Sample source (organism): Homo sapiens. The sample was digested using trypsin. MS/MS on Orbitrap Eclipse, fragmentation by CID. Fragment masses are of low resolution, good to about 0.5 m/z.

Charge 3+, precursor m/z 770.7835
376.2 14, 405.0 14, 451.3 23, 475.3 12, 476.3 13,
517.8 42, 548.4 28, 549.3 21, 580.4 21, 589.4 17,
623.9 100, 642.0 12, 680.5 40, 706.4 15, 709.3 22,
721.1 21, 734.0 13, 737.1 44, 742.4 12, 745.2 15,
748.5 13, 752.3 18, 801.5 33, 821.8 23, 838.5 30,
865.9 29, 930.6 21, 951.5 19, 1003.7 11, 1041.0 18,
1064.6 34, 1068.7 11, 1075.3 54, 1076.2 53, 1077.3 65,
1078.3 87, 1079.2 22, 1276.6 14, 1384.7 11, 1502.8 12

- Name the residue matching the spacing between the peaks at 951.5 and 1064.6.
  The separation is 113.1, consistent with leucine or isoleucine (L/I) at residue mass 113.1.

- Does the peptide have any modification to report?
  Yes. Reportable: a TMTpro tag on the N-terminus, a TMTpro tag on K2 and a TMTpro tag on K12.

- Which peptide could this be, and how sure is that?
  1. [+304.2071]-AK[+304.2071]PEPDILEEEK[+304.2071] (0.99)

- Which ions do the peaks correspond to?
  623.9	b6^2+
737.1	b8^2+
517.8	b4^2+
680.5	b7^2+
1064.6	y6
801.5	b9^2+
838.5	y4
865.9	b10^2+
451.3	y1
709.3	y3
930.6	b11^2+
580.4	y2
951.5	y5
752.3	y10^2+
1276.6	y8
376.2	b1
405.0	b2^2+
476.3	y5^2+
1502.8	y10

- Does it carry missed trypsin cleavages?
  It has none.

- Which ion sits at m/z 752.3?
  At m/z 752.3: y10^2+, corresponding to the last 10 residues (PEPDILEEEK), charge 2+.

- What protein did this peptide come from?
  Transmembrane protein 192 (TMEM192, Q8IY95), residues 200 to 211.